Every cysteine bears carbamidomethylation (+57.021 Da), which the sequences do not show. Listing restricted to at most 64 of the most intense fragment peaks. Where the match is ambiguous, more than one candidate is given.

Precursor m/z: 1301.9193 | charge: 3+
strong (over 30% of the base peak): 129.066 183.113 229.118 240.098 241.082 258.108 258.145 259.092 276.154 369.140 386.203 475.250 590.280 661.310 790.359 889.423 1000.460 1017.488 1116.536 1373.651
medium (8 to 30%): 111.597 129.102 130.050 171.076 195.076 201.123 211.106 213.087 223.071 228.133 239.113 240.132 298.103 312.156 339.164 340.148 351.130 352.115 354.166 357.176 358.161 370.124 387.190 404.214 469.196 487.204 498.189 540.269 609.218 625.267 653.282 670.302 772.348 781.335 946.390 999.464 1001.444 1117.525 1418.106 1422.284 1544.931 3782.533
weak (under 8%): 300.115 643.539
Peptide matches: {"STEEQLEEQQQQEEEVEEVEVEQVQVEADAQEK as its M+1 isotope": 0.90}
Modified residues: none; Molecular formula: C159H252N42O72; Backbone bonds with an ion: 11 of 32; Protein match: BTB/POZ domain-containing protein KCTD17 (KCTD17, Q8N5Z5); Position in protein: 205-237; Observed mass: 3902.736 Da (M+1 peak); Order not shown by the fragments: S1-E8, Q9-V21, E22-Q23, E32-K33
Assignments: 129.102 -> y1-H2O, 171.076 -> b2-H2O, 201.123 -> int EV-CO, 211.106 -> int EV-H2O, 228.133 -> int QV, 229.118 -> int EV, 240.098 -> int EQ-H2O, 241.082 -> int EE-H2O, 258.108 -> int EQ, 258.145 -> y2-H2O, 259.092 -> int EE, 276.154 -> y2, 300.115 -> b3-H2O, 339.164 -> int VEQ-H2O, 340.148 -> int EEV-H2O, 357.176 -> int VEQ, 358.161 -> int EEV, 386.203 -> y3-H2O, 387.190 -> y3-NH3, 404.214 -> y3, 475.250 -> y4, 487.204 -> int EEEV, 590.280 -> y5, 661.310 -> y6, 670.302 -> b6-H2O, 772.348 -> y7-H2O, 790.359 -> y7, 889.423 -> y8, 946.390 -> b8, 999.464 -> y9-H2O, 1000.460 -> y9-NH3, 1017.488 -> y9, 1116.536 -> y10, 1373.651 -> y12

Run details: Sample organism: Homo sapiens. Proteolysis was carried out with trypsin. Fragmentation by HCD.